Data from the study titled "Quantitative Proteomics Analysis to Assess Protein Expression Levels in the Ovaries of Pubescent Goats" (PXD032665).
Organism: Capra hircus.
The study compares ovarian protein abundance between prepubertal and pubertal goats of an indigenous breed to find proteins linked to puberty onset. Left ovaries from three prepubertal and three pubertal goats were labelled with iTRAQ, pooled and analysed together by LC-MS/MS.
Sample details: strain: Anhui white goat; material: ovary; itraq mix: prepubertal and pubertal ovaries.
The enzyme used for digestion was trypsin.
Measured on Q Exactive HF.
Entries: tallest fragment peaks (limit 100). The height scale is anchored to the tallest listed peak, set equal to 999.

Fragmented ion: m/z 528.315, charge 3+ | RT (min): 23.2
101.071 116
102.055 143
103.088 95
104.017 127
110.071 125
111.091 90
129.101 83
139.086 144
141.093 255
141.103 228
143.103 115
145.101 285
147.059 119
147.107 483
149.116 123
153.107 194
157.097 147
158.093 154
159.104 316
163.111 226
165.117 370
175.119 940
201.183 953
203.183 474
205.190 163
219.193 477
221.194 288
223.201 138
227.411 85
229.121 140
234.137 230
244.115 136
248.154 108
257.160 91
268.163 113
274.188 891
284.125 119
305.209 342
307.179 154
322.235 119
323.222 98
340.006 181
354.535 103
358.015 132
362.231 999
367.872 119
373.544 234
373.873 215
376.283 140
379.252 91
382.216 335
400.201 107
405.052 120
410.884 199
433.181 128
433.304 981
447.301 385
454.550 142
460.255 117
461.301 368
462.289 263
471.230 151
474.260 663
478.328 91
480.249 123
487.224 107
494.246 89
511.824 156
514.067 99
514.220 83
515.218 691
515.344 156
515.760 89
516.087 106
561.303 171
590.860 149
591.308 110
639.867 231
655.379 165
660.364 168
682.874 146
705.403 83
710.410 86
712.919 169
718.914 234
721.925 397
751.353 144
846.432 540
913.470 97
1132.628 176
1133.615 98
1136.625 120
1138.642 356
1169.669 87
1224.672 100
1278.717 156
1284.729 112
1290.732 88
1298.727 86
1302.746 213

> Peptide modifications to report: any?
Yes, the peptide is modified: an iTRAQ 8-plex tag on the N-terminus and an iTRAQ 8-plex tag on K1.

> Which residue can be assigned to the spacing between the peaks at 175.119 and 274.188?
Gap: 99.069 | Match: valine (V) | Residue mass: 99.068

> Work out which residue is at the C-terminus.
That is arginine (R).

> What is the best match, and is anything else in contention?
1) [iTRAQ8plex]-K[iTRAQ8plex]GEVTGEVR (0.99)

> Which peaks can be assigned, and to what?
175.119 is y1, 274.188 is y2, 846.432 is y8, 462.289 is b3 2+, 561.303 is y5, 660.364 is y6, 655.379 is b7 2+, 511.824 is b4 2+, 158.093 is y1-NH3, 590.860 is b6 2+, 102.055 is Imm-E, 460.255 is y4, 257.160 is y2-NH3

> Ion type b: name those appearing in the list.
b3, b4, b6 and b7.

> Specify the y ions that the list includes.
y1, y2, y4, y5, y6 and y8.

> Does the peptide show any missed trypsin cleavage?
1 found, after K1.